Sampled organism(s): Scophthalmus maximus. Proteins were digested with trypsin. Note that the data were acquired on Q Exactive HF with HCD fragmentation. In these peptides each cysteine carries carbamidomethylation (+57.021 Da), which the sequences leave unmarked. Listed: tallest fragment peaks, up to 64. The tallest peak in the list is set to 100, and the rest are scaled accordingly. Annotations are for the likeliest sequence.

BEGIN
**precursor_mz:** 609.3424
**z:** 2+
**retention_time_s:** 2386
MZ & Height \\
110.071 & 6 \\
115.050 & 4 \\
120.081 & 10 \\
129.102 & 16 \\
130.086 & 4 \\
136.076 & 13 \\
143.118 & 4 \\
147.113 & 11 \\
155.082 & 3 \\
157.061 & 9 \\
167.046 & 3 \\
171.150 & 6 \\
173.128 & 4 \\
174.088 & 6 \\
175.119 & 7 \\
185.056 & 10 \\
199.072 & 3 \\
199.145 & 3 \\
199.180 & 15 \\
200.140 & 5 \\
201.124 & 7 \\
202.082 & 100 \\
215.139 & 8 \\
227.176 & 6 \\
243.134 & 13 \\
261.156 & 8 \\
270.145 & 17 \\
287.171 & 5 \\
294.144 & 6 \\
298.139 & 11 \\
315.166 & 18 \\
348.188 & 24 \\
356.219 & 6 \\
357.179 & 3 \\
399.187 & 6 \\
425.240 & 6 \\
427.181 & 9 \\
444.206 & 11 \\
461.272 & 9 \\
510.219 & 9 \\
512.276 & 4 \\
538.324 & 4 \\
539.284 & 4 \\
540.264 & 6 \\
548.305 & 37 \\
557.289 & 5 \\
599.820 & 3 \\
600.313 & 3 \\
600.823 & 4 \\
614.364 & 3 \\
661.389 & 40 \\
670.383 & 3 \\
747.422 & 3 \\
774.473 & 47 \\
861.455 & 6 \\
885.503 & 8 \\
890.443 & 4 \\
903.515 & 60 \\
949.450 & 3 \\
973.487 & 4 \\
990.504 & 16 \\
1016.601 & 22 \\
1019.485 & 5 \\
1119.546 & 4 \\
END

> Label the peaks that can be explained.
129.102 y1-18 | 130.086 y1-17 | 147.113 y1 | 173.128 internal LS-28 | 174.088 a2 | 185.056 b2-17 | 199.180 internal LL-28 | 201.124 internal LS | 202.082 b2 | 215.139 internal IE-28 | 227.176 internal LL | 243.134 internal IE | 261.156 y2 | 287.171 a3 | 298.139 b3-17 | 315.166 b3 | 348.188 y3 | 356.219 internal IEL | 357.179 internal NIE | 427.181 b4-17 | 444.206 b4 | 461.272 y4 | 539.284 b5-18 | 540.264 b5-17 | 548.305 y5 | 557.289 b5 | 600.823 precursor-17^2+ | 661.389 y6 | 670.383 b6 | 774.473 y7 | 885.503 y8-18 | 903.515 y8 | 1016.601 y9

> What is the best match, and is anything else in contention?
1. SNIELLSISNK (0.99)

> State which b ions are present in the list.
b2, b3, b4, b5 and b6.

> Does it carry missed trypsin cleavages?
No missed cleavages.